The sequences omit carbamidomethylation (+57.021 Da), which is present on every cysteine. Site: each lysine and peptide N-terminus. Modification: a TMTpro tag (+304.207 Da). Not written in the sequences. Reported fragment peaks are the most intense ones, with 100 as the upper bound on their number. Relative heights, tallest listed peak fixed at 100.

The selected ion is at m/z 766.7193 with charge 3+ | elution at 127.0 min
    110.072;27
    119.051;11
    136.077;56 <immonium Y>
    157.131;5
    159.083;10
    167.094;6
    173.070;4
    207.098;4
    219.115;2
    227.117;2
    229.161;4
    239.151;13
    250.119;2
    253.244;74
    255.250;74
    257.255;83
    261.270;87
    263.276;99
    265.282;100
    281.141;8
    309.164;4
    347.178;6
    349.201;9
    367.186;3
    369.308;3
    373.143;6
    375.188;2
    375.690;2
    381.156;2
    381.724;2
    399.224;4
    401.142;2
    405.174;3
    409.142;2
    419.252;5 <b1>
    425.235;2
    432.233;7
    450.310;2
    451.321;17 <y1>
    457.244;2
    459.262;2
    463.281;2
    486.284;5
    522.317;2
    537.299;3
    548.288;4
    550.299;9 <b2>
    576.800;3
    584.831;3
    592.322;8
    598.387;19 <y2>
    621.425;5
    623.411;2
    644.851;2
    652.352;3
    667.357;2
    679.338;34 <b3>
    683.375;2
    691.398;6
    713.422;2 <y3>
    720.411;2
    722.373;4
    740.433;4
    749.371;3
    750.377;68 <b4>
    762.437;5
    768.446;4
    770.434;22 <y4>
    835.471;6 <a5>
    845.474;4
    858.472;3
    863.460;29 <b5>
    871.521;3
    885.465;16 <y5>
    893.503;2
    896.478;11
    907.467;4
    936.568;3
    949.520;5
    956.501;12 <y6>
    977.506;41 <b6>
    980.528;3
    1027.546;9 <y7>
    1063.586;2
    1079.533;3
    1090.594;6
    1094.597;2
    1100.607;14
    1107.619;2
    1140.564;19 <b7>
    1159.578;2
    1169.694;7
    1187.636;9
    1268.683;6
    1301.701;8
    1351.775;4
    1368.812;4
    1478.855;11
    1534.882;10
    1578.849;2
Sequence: NMEAINYMAADGDFK
Estimated confidence: confident, 99%
Modifications: only the fixed ones
Intensity explained: 29%
Backbone bonds with an ion: 14 of 14
Source protein: Galectin-1 (LGALS1, P48538)
Species: Cricetulus griseus
Neutral mass: 2297.136 Da
Peptide ends: one end was not made by the enzyme

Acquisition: Organism of origin: Cricetulus griseus. Experimental condition: run type: fraction series; strain: CHO-K1 GS; material: cells; extract: tryptic peptides, high pH reversed-phase fraction; fraction: fraction 3. Protease for the digest: trypsin. The peptides were measured on timsTOF Pro.